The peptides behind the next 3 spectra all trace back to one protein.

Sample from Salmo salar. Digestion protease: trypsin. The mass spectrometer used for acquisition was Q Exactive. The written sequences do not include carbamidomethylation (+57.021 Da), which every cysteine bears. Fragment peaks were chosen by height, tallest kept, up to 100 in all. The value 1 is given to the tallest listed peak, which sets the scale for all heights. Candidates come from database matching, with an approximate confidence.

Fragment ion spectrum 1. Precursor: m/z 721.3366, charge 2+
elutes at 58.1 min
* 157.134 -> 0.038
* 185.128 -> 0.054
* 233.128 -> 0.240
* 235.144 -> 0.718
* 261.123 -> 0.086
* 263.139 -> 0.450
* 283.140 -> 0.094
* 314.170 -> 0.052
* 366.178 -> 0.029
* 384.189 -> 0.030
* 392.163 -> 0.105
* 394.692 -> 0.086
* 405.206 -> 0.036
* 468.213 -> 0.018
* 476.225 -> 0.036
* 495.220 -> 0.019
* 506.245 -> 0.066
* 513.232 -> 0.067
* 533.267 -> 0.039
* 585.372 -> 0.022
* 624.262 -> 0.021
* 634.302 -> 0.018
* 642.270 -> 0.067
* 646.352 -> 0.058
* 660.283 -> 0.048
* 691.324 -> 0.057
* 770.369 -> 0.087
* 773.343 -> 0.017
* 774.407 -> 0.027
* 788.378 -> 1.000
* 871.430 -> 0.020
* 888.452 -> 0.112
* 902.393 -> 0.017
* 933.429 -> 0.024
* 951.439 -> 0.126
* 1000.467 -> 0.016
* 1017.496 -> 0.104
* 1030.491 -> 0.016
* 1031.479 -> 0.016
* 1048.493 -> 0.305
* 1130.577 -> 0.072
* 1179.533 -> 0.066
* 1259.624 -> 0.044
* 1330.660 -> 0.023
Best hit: YVMPYPGQTEEK (0.99)
Fragment matches: 233.13 = int(PY-CO), 235.14 = a2, 261.12 = int(PY), 263.14 = b2, 283.14 = int(PGQ), 384.19 = int(PGQT), 392.16 = int(MPY), 394.69 = y7^2+, 476.23 = y8^2+, 506.25 = y4, 513.23 = int(PGQTE), 634.30 = y5, 642.27 = int(PGQTEE), 691.32 = y6, 770.37 = y7-H2O, 788.38 = y7, 933.43 = y8-H2O, 951.44 = y8, 1030.49 = y9-H2O, 1048.49 = y9, 1179.53 = y10

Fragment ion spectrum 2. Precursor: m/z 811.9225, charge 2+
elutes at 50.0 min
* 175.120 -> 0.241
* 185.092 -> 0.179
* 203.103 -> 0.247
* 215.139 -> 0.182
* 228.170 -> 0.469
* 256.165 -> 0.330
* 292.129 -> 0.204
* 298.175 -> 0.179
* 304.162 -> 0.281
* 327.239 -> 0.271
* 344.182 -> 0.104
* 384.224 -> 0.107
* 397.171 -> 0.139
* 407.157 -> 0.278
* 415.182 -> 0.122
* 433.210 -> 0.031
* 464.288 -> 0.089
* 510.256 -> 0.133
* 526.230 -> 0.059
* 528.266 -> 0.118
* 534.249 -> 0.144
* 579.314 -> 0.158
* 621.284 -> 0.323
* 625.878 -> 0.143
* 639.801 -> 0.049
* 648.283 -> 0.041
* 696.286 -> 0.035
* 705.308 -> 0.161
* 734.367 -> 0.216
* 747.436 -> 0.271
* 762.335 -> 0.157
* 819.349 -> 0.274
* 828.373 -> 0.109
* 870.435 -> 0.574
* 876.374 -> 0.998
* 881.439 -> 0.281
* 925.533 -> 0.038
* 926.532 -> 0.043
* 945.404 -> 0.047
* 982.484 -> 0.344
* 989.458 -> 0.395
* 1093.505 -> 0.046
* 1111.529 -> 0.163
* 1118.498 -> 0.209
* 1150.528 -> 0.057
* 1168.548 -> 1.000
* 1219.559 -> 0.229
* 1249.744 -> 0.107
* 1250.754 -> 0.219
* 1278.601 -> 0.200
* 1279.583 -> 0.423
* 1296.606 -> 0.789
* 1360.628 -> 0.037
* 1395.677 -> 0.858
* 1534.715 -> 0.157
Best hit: VKVQGETFLSTEER (0.99)
Fragment matches: 175.12 = y1, 228.17 = b2, 304.16 = y2, 327.24 = b3, 534.25 = y4, 621.28 = y5, 639.80 = y11-H2O^2+, 734.37 = y6, 881.44 = y7, 982.48 = y8, 1111.53 = y9, 1150.53 = y10-H2O, 1168.55 = y10, 1278.60 = y11-H2O, 1279.58 = y11-NH3, 1296.61 = y11, 1395.68 = y12

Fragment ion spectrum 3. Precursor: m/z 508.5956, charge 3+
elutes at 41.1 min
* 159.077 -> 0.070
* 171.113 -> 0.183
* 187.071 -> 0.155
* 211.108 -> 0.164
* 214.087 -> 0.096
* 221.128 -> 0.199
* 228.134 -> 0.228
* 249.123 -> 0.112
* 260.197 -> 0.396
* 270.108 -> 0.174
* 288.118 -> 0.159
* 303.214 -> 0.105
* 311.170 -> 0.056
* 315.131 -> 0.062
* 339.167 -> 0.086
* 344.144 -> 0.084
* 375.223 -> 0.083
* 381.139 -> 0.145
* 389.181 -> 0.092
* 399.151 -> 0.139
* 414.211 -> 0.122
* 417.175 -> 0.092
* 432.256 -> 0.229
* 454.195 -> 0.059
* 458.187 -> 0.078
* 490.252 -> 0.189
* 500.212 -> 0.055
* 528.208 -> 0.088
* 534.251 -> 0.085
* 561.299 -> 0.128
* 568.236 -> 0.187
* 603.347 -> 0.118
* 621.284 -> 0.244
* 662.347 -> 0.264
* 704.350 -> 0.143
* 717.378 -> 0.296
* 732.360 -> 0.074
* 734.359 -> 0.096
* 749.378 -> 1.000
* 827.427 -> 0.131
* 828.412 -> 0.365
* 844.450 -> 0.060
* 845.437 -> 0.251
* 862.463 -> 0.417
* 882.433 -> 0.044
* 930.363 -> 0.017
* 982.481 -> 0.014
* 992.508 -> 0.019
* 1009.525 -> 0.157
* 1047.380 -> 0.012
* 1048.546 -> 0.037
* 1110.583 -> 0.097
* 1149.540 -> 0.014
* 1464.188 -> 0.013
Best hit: VQGETFLSTEERK (0.99)
Fragment matches: 159.08 = int(GE-CO), 187.07 = int(GE), 211.11 = b2-NH3, 221.13 = int(TF-CO), 228.13 = b2, 249.12 = int(TF), 270.11 = int(GET-H2O), 288.12 = int(GET), 303.21 = y2, 315.13 = int(QGE), 432.26 = y3, 561.30 = y4, 662.35 = y5, 749.38 = y6, 844.45 = y7-H2O, 845.44 = y7-NH3, 862.46 = y7, 992.51 = y8-NH3, 1009.53 = y8, 1110.58 = y9

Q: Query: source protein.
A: Alpha-2-macroglobulin (LOC106580921, A0A1S3NRT6).

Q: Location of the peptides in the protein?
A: VKVQGETFLSTEER (103-116), VQGETFLSTEERK (105-117), YVMPYPGQTEEK (664-675).

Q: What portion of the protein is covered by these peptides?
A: The sequence coverage is 27 of 1461 residues, equal to 2%.